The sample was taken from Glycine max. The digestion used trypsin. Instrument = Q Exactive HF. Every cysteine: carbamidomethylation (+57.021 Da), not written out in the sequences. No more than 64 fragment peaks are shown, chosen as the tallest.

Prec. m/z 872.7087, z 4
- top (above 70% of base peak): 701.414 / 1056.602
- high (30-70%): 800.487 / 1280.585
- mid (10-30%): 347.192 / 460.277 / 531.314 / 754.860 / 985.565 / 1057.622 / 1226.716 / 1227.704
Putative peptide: TPGHPENFETLGVEVTTGPLGQGIANAVGLALAEK
Conf.: moderate, 80%
Lower-ranked matches: TPGHPENFETVGIEVTTGPLGQGIANAVGLALAEK (very weak, 10%)
Measured neutral mass: 3486.806 Da
Assigned peaks, assuming the first:
  347.192 y3
  460.277 y4
  531.314 y5
  701.414 y7
  754.860 b14++
  800.487 y8
  985.565 y10
  1056.602 y11
  1226.716 y13
  1280.585 b12